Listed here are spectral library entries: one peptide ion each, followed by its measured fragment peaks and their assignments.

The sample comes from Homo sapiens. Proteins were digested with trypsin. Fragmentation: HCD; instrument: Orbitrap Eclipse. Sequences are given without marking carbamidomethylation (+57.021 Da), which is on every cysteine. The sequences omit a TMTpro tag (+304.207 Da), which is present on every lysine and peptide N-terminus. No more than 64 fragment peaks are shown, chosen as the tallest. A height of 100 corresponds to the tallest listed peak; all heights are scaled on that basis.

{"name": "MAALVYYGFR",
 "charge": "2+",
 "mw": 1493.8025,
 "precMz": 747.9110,
 "mass": [1333.671,1339.689,175.119,1338.686,691.415,790.482,331.180,578.329,181.564,1337.680,136.076,1336.683,1059.561,181.557,1334.769,355.180,1333.771,197.128,1322.667,436.255,110.071,1332.675,1339.790,988.524,408.261,120.081,1265.644,525.245,305.214,1091.630,362.182,534.285,1337.783,507.292,705.336,420.242,240.171,305.161,158.092,688.310,256.166,322.187,230.170,1190.602,1316.652,913.460,702.373,379.209,355.234,542.271,404.283,809.496,917.483,1321.669,695.406,1235.639,624.369,1049.520,1164.607,299.139,523.262,366.177,1315.659,313.170],
 "rel_int": [100,88,65,59,49,48,47,45,44,41,37,36,36,32,29,27,26,24,23,22,21,21,21,19,19,18,18,18,17,17,17,17,17,16,16,15,15,14,14,14,14,14,14,13,13,13,12,12,12,12,12,11,11,11,10,9,9,8,8,8,8,7,7,7],
 "assignment": ["","","y1","","b4","b5","","b3","","","Y immonium","","y9","","","","","","","b1","","","","y8","a1","F immonium","","y4-NH3","intact tag","","y3-NH3","","","b2","y5","","","y2-NH3","y1-NH3","y5-NH3","internal AAL","y2","","","","","","y3","internal AALV","y4","","","y7","","","","","","","","","","",""]}
Est. probability: 0.99

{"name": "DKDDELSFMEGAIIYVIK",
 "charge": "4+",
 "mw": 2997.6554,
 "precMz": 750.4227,
 "mass": [564.405,451.321,938.469,779.917,697.377,706.382,974.489,606.324,662.866,663.473,120.081,973.987,331.180,136.076,770.911,845.438,181.558,909.958,826.538,541.803,181.564,355.180,765.921,305.214,197.128,960.489,484.291,230.170,261.090,318.112,233.180,465.253,235.144,175.119,277.154,836.934,648.870,420.243,249.159,1031.034,756.917,634.375,110.071,959.992,1990.215,781.442,705.885,514.277,712.348,732.420,1016.535,1522.578,929.466,159.091,563.401,604.362,1255.958,418.301,973.483,825.435,895.964,239.186,885.566,1021.520],
 "rel_int": [100,98,84,83,62,62,61,49,48,46,44,44,41,41,40,33,33,32,30,30,26,25,21,21,14,13,13,12,12,12,11,10,9,9,9,9,8,8,7,7,7,7,7,7,6,6,6,6,6,5,5,5,5,5,5,5,5,5,5,5,5,5,5,5],
 "assignment": ["y2","y1","b11^2+","b8^2+","b7-H2O^2+","b7^2+","b12^2+ M+1","b5^2+","b6^2+","y3","F immonium","b12^2+","","Y immonium","b8-H2O^2+","b9^2+","","b10^2+","y4","b4^2+","","","","intact tag","","","b3^2+","","internal ME","internal MEG","","","","","internal IY","","","b1","internal IY-CO","","","","","","","","","","","","","","b11-H2O^2+","","","","","","","","","","","b13-H2O^2+"]}
Est. probability: 0.99

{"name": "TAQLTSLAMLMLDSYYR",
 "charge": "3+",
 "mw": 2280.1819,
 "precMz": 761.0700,
 "mass": [148.779,148.784,605.359,148.775,148.766,148.793,588.278,120.081,355.180,148.797,148.789,175.119,148.771,181.564,331.180,136.076,148.762,888.512,148.758,436.256,718.443,148.806,435.755,477.300,148.801,948.432,451.321,816.389,305.215,563.319,947.429,197.128,138.055,444.759,1264.593,148.753,155.081,401.244,1192.555,148.745,217.137,562.353,703.306,148.814,181.557,1061.517,183.149,321.156,359.725,201.123,418.299,204.087,423.275,148.737,148.827,148.822,148.818,906.524,226.118,303.182,171.076,1263.593,501.303,230.170],
 "rel_int": [100,75,71,53,37,35,35,30,29,28,28,25,24,23,23,22,19,19,19,18,18,18,17,16,16,16,15,14,14,14,14,13,13,13,13,12,12,12,12,11,11,11,11,11,10,10,10,10,10,10,9,9,9,9,9,8,8,8,8,8,8,8,8,7],
 "assignment": ["","","b3","","","","y4","","","","","y1","","","","Y immonium","","b6-H2O","","","b4","","","b2","","y7 M+1","","y6","intact tag","","y7","","","","","","","","","","","","y5","","","","","y2-NH3","","","","","","","","","","b6","","","","","",""]}
Est. probability: 0.99

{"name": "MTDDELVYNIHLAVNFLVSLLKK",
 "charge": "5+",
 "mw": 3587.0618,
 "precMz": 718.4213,
 "mass": [598.915,896.399,120.081,648.450,910.465,1009.483,498.857,1017.020,818.404,442.315,874.947,1108.551,451.320,767.357,1498.741,959.999,555.400,554.780,1090.554,110.071,1385.656,505.246,305.214,1036.687,1041.704,652.331,181.564,251.150,230.170,925.489,1271.615,436.255,1077.058,1035.689,1140.770,388.289,811.446,181.557,641.340,1040.700,278.113,749.875,173.128,136.076,836.569,704.992,712.377,1135.753,804.909,223.155,1139.768,868.405,535.299,804.407,841.589,1134.759,1003.024,740.411,185.165,461.305,234.124,648.382,1147.598,840.584],
 "rel_int": [100,91,77,68,65,65,62,57,48,47,43,43,43,36,28,28,27,26,25,23,20,19,16,15,15,14,14,13,13,12,12,12,11,11,11,10,10,10,10,10,10,10,9,9,9,9,8,8,8,8,8,8,8,8,7,7,7,7,7,7,6,6,6,6],
 "assignment": ["y5^2+","b5","F immonium","y6^2+","b13^2+","b6","y3^2+","b15^2+","b11^2+","y2^2+","b12^2+","b7","y1","b4","b10","b14^2+","y4^2+","","b16^2+","H immonium","b9","","intact tag","","","b3","","internal IH","","","b8","b1","","","","","","","","","internal YN","","","Y immonium","","y7^2+","","","","internal IH-CO","","a5","","","","","","","","","","","",""]}
Est. probability: 0.99

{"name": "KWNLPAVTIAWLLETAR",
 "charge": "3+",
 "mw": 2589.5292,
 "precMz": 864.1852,
 "mass": [181.558,1440.819,181.564,519.323,331.180,888.492,355.180,575.866,659.910,959.529,1173.663,561.869,136.076,1272.725,451.324,759.967,305.214,175.119,1072.613,538.352,1215.703,268.165,675.411,1037.643,812.431,397.020,120.081,158.092,1469.749,1343.765,882.525,577.379,507.760,328.866,347.204,250.148,230.170,358.428,505.325,1602.902,1217.712,359.863,1235.531,470.325,180.729,215.482,288.407,302.200,159.091,268.809,165.113,171.687,159.857,226.156,185.223,137.268,120.712,141.048,144.050,110.071,115.502],
 "rel_int": [100,84,68,48,36,33,32,29,27,22,19,16,16,14,14,14,14,12,12,11,11,11,11,10,9,9,9,9,8,8,8,8,8,8,8,7,7,7,7,7,7,7,7,7,7,7,7,7,6,6,6,6,6,6,6,6,5,5,5,4,4],
 "assignment": ["","y13","","b3^2+","","y7","","b4^2+","b6^2+","y8","y10","","","y11","","b8^2+","intact tag","y1","y9","","","internal PAV","","b3","","","","y1-NH3","","y12","","","","","y3","","","","","","","","","","","","","","W immonium","","","","","","","","","","","",""]}
Est. probability: 0.99